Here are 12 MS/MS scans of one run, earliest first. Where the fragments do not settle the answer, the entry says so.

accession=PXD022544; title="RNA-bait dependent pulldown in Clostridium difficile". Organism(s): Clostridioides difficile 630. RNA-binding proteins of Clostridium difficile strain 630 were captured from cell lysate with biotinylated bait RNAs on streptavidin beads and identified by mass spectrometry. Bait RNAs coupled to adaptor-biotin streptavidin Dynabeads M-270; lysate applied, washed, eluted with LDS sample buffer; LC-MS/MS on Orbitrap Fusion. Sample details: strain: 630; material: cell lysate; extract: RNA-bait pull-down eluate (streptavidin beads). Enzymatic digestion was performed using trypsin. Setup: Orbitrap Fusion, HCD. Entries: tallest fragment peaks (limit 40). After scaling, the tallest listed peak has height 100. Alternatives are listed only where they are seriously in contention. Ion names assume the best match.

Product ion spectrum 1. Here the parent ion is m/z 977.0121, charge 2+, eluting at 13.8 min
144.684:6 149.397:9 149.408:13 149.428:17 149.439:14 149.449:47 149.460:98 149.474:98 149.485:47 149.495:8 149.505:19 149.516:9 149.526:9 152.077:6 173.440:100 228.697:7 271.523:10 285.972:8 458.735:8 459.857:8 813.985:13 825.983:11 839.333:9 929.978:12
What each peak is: no assignments
Shortlist: unknown

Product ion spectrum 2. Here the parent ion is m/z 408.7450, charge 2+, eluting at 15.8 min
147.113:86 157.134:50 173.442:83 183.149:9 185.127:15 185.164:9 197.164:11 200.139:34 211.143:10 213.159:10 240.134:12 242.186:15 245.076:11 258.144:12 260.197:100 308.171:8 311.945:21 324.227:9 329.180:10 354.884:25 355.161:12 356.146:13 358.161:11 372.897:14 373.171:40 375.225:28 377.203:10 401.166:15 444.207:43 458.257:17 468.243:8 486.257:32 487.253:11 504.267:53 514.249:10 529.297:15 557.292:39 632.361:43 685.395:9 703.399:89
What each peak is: 147.11 is y1, 260.20 is y2, 375.23 is y3, 504.27 is y4, 632.36 is y5, 703.40 is y6, 185.13 is b2, 557.29 is b5, 242.19 is y2-H2O, 486.26 is y4-H2O, 308.17 is y5-NH3++, 157.13 is a2, 529.30 is a5, 200.14 is int. AK, 240.13 is int. KE-H2O, 245.08 is int. ED, 258.14 is int. KE, 329.18 is int. AKE, 355.16 is int. KED-H2O, 358.16 is int. EDL, 373.17 is int. KED, 444.21 is int. AKED
Shortlist:
1) IAKEDLK - 98%

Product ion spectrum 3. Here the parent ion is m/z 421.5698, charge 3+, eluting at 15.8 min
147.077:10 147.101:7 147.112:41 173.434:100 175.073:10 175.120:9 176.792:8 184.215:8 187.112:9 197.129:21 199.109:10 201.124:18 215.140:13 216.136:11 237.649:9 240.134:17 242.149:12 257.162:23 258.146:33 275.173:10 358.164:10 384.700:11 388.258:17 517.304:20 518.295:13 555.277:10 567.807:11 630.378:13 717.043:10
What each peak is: 147.11 is y1, 275.17 is y2, 388.26 is y3, 517.30 is y4, 630.38 is y5, 567.81 is y10++, 216.14 is b2, 518.30 is b5, 257.16 is y2-H2O, 258.15 is y2-NH3, 199.11 is b2-NH3, 358.16 is int. DIE
Shortlist:
1) KSSSKDIEIQK - 99%

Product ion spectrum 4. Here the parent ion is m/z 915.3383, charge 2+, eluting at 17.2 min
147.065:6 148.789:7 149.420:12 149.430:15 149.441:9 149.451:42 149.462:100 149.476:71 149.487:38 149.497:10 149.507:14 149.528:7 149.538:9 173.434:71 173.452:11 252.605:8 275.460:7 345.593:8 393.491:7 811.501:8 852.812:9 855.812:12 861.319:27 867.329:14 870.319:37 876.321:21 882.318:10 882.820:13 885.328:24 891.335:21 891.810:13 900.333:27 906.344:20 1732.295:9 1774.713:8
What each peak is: no assignments
Shortlist: no peptide assigned

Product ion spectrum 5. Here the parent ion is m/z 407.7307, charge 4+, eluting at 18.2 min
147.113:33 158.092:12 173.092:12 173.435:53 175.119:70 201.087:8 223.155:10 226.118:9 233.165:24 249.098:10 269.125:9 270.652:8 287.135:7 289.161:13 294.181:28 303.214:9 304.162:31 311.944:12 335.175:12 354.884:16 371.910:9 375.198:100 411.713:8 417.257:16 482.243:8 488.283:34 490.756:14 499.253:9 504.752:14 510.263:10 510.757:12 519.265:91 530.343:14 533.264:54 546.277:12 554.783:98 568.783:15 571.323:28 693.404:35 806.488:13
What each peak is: 175.12 is y1, 303.21 is y2, 417.26 is y3, 530.34 is y4, 693.40 is y5, 806.49 is y6, 411.71 is b7++, 158.09 is y1-NH3
Shortlist:
1) SNKNLQHIYINKR - 98%

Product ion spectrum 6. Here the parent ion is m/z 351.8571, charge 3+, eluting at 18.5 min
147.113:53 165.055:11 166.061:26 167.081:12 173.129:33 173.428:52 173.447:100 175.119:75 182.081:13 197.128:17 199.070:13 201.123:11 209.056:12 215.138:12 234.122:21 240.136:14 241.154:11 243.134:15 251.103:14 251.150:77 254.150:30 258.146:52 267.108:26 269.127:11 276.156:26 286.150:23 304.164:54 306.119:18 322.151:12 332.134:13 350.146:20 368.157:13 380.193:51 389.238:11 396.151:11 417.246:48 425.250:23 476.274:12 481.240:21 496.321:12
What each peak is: 147.11 is y1, 276.16 is y2, 389.24 is y3, 476.27 is y4, 251.15 is b2, 380.19 is b3, 481.24 is b4, 258.15 is y2-H2O, 350.15 is int. HET-H2O, 368.16 is int. HET
Shortlist:
1) IHETPSLEK - 98%

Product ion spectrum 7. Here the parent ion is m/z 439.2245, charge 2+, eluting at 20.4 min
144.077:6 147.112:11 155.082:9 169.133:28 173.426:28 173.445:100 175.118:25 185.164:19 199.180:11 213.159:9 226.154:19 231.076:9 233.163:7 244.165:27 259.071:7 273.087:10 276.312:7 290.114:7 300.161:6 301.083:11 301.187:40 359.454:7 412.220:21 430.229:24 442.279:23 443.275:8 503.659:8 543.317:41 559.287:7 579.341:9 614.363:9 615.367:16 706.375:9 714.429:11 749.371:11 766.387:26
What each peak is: 147.11 is y1, 244.17 is y2, 301.19 is y3, 430.23 is y4, 543.32 is y5, 706.38 is y6, 226.15 is y2-H2O, 412.22 is y4-H2O, 144.08 is a2
Shortlist:
1) NGYIEGPK - 99%

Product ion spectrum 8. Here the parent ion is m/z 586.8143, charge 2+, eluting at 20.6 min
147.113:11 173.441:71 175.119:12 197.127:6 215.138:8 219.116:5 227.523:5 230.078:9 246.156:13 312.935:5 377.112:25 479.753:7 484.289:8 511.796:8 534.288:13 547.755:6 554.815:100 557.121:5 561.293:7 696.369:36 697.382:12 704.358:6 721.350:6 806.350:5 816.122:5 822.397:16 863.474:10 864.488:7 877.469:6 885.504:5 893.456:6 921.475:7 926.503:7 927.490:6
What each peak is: no assignments
Shortlist: none found

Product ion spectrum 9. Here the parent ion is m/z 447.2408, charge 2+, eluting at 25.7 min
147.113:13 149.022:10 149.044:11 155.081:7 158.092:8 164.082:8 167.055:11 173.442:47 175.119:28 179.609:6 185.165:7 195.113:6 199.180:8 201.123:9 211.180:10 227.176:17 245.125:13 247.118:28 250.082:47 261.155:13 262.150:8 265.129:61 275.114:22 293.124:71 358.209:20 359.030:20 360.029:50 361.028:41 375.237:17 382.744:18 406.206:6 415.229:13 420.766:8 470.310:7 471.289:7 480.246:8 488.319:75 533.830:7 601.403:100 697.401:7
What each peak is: no assignments
Shortlist: unidentified

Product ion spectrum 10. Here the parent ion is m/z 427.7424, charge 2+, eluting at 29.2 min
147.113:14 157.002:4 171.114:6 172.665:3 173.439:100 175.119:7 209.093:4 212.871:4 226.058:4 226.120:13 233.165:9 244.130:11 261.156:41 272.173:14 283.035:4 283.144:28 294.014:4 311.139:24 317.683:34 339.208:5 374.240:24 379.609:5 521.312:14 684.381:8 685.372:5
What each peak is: 147.11 is y1, 261.16 is y2, 374.24 is y3, 521.31 is y4, 684.38 is y5, 171.11 is b2, 244.13 is y2-NH3
Shortlist:
1) GIYFLNK - 90%

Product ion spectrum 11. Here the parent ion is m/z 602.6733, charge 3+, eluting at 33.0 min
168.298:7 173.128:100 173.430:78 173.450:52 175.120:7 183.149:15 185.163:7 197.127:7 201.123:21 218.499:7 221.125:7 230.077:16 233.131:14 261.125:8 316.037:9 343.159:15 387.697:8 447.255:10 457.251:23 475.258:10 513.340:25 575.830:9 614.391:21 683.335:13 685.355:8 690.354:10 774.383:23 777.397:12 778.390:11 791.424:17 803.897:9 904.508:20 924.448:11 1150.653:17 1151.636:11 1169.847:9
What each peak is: 791.42 is y7, 904.51 is y8, 1150.65 is y10, 575.83 is y10++, 201.12 is b2, 173.13 is a2, 343.16 is int. LDN
Shortlist:
1) SLDNIIFVISGEDKKK - 80%

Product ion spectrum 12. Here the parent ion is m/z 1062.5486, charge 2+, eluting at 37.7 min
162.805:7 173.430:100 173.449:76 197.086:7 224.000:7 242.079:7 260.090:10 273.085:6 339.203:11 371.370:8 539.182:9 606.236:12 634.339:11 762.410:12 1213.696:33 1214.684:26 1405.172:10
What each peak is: 634.34 is y6, 762.41 is y7, 1213.70 is y11
Shortlist:
1) YDSGDIFLPQLIQSAETVK - 60%